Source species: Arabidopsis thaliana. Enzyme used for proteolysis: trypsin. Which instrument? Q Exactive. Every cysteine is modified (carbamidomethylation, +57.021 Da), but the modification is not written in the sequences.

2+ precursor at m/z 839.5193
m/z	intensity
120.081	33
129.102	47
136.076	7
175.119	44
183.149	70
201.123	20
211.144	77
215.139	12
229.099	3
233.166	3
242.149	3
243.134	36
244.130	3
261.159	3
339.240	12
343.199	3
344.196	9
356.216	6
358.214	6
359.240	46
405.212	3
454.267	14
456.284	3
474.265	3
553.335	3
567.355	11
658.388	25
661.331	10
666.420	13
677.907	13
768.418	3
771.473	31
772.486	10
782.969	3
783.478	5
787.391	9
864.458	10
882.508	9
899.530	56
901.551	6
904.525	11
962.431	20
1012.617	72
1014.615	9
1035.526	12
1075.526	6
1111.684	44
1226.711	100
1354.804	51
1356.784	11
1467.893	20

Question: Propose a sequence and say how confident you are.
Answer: LPIKDVIQLALDLAR
P(correct): 99%
Could also be: none

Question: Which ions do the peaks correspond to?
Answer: y1 at 175.119 | y3 at 359.240 | y4 at 474.265 | y6 at 658.388 | y7 at 771.473 | y8 at 899.530 | y9 at 1012.617 | y10 at 1111.684 | y11 at 1226.711 | y12 at 1354.804 | y12++ at 677.907 | y13 at 1467.893 | y14++ at 782.969 | b2 at 211.144 | b5 at 567.355 | b6 at 666.420 | y8-NH3 at 882.508 | a2 at 183.149 | int. IQ at 242.149 | int. KD at 244.130 | int. PIK at 339.240 | int. KDV at 343.199 | int. PIKD at 454.267 | int. IKDV at 456.284 | int. PIKDV at 553.335